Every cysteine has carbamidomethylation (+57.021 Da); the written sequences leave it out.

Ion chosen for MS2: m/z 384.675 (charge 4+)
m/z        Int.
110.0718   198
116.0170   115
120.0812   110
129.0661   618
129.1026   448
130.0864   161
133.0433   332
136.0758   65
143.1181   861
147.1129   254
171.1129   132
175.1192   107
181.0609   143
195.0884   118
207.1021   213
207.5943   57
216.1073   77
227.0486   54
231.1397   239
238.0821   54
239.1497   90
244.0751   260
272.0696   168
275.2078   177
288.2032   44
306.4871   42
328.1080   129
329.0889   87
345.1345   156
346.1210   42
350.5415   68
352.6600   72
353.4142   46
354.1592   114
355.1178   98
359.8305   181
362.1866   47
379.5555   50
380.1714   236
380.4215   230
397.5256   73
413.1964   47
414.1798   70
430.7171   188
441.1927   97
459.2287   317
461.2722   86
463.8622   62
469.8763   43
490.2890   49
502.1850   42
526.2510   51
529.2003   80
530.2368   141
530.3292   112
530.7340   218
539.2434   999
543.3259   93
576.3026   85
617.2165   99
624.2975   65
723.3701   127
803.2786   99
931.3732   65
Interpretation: QCGLCGHFDGEKK [possible, 50%] or QCGICGHFDGEKK [possible, 50%]
The I/L forms fit the peaks equally well.
Observed mass: 1534.671 Da
Fragment annotation, taking the likeliest candidate:
| m/z | ion |
|---|---|
| 539.24 | y9++ |
| 143.12 | GL-CO internal |
| 129.10 | y1-H2O |
| 133.04 | C(cam) immonium |
| 459.23 | y8++ |
| 147.11 | y1 |
| 231.14 | y4++ |
| 380.17 | parent-H2O++++ |
| 380.42 | parent-NH3++++ |
| 530.73 | y9-NH3++ |
| 110.07 | H immonium |
| 430.72 | y7++ |
| 359.83 | y9+++ |
| 275.21 | y2 |
| 272.07 | b2-NH3 |
| 130.09 | y1-NH3 |
| 530.24 | y9-H2O++ |
| 171.11 | GL internal |
| 328.11 | b3-H2O |
| 723.37 | y6 |
| 195.09 | GH internal |
| 120.08 | F immonium |
| 355.12 | CGH internal |
| 441.19 | b4-H2O |
| 329.09 | b3-NH3 |
| 461.27 | y4 |
| 576.30 | y5 |
| 529.20 | b9-H2O++ |
| 397.53 | y10+++ |
| 352.66 | y12++++ |
| 624.30 | y11++ |
| 463.86 | b12+++ |
| 362.19 | y6++ |
| 469.88 | y12+++ |
| 306.49 | y8+++ |
| 346.12 | b3 |
| 502.19 | CGHF internal |

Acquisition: Organisms in this study: Caenorhabditis briggsae and Pristionchus pacificus. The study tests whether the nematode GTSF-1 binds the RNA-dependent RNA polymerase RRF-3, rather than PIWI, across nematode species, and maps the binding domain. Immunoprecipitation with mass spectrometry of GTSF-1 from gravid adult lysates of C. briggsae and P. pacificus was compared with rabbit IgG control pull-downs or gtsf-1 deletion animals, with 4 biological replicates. Gravid adult lysate immunoprecipitation; short SDS-PAGE run, in-gel trypsin digestion, StageTip desalting; nano-LC C18 94 min gradient on Q Exactive Plus, top 10 data-dependent acquisition, label-free quantification with MaxQuant. Conditions of this sample: material: whole animals (gravid adults); genotype: wild type; treatment: IgG control (rabbit IgG); time: adult; extract: immunoprecipitation. The proteins underwent trypsin digestion. The peptide ions were fragmented by HCD; the mass spectrometer was Q Exactive Plus.